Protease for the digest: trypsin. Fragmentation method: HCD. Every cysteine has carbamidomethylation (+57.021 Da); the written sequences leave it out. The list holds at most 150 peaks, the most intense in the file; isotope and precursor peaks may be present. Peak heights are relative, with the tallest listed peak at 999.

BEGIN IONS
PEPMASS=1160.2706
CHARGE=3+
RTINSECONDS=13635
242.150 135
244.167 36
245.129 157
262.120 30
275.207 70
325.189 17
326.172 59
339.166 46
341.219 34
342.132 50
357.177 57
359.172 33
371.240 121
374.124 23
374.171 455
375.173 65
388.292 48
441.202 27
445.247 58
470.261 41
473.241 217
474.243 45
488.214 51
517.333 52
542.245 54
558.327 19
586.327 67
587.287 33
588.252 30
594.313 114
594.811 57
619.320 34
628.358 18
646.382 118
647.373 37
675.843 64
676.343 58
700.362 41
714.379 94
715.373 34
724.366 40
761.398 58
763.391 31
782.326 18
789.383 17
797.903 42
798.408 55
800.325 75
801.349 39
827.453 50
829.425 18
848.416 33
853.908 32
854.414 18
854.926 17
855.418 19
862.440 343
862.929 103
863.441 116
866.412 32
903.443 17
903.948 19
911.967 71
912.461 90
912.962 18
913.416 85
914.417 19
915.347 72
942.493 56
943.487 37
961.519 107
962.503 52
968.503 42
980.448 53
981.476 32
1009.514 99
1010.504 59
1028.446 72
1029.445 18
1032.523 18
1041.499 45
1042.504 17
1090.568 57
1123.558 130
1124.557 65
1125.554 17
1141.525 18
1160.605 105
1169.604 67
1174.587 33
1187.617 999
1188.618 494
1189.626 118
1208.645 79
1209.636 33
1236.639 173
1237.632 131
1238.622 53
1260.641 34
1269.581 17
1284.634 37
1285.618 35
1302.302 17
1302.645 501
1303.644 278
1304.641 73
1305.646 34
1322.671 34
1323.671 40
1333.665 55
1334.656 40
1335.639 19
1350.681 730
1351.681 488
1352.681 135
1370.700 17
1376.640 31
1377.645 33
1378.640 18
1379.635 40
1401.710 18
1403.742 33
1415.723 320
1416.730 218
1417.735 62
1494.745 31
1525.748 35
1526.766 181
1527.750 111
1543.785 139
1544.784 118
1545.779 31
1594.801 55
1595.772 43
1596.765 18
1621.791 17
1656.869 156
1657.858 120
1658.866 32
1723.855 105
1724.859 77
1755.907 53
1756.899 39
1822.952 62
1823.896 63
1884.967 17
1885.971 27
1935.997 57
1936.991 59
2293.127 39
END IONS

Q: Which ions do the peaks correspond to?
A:
  275.207 y2
  388.292 y3
  517.333 y4
  646.382 y5
  761.398 y6
  961.519 y8
  1090.568 y9
  1187.617 y10
  594.313 y10++
  1302.645 y11
  1415.723 y12
  1543.785 y13
  1656.869 y14
  1884.967 y16
  371.240 b3
  862.440 b8
  1009.514 b9
  1123.558 b10
  1236.639 b11
  1350.681 b12
  675.843 b12++
  724.366 b13++
  1594.801 b14
  797.903 b14++
  1723.855 b15
  911.967 b16++
  1935.997 b17
  968.503 b17++
  1032.523 b18++
  1169.604 y10-H2O
  1284.634 y11-H2O
  1285.618 y11-NH3
  1526.766 y13-NH3
  763.391 y13-H2O++
  1333.665 b12-NH3
  715.373 b13-H2O++
  789.383 b14-NH3++
  853.908 b15-NH3++
  903.443 b16-NH3++
  1208.645 a11
  242.150 int(LQ)
  245.129 int(PF)
  262.120 int(FN)
  325.189 int(LNP)
  326.172 int(IDP)
  341.219 int(VLQ)
  342.132 int(DPE)
  357.177 int(QID)
  359.172 int(NPF)
  374.171 int(PFE)
  470.261 int(EVLQ)
  473.241 int(PFEV)
  488.214 int(NPFE)
  542.245 int(PEVTD)
  586.327 int(PFEVL)
  714.379 int(PFEVLQ)
  375.173 int(PFE) isotope
  474.243 int(PFEV) isotope
  594.811 y10++ isotope
  676.343 b12++ isotope
  798.408 b14++ isotope
  854.414 b15-NH3++ isotope
  863.441 b8 isotope
  903.948 b16-NH3++ isotope
  912.461 b16++ isotope
  912.962 b16++ 2nd isotope
  1124.557 b10 isotope
  1125.554 b10 2nd isotope
  1188.618 y10 isotope
  1189.626 y10 2nd isotope
  1237.632 b11 isotope
  1303.644 y11 isotope
  1304.641 y11 2nd isotope
  1305.646 y11 3rd isotope
  1351.681 b12 isotope
  1352.681 b12 2nd isotope
  1416.730 y12 isotope
  1417.735 y12 2nd isotope
  1544.784 y13 isotope
  1545.779 y13 2nd isotope
  1724.859 b15 isotope
  1885.971 y16 isotope
  1936.991 b17 isotope

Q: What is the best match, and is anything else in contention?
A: LTRPGSSYFNLNPFEVLQIDPEVTDEEIKK 99%

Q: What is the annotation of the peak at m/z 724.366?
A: The annotation at m/z 724.366 is b13++, which stands for the first 13 residues (LTRPGSSYFNLNP), charge 2+.

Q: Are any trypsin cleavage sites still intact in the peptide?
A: 1: after K29.

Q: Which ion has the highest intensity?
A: The peak at m/z 1187.617 is assigned to y10, which represents the last 10 residues (PEVTDEEIKK), charge 1+.

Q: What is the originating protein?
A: DnaJ homolog subfamily C member 8 (DNAJC8, O75937), residues 46 to 75.